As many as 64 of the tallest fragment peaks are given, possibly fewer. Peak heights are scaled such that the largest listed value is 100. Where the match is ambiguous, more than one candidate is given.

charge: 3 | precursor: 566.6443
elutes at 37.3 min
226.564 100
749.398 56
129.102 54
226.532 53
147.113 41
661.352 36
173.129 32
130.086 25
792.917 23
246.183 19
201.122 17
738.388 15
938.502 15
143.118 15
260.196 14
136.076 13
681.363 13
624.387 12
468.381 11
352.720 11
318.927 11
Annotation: 129.102 (y1-H2O+); 130.086 (y1-NH3+); 147.113 (y1+); 173.129 (a2+); 201.122 (b2+); 260.196 (y2+); 624.387 (b6+); 661.352 (y7+); 749.398 (y16++); 792.917 (y17++); 938.502 (b10+)
First choice: ISPLRGEGAGVGDASALK
P(correct): 90%
PTMs: none
Elemental formula: C72H124N22O25
Theoretical neutral mass: 1696.9108 Da
Explained intensity: 56%
Cleavages seen: 7 of 17
Order not fixed by the main ion series: P3-G6, E7-G10, G12-A16

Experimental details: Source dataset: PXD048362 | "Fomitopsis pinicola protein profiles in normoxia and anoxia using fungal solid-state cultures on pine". The biological material was derived from Fomitopsis pinicola. Digest: trypsin. The mass spectrometer used for acquisition was Orbitrap Exploris 480.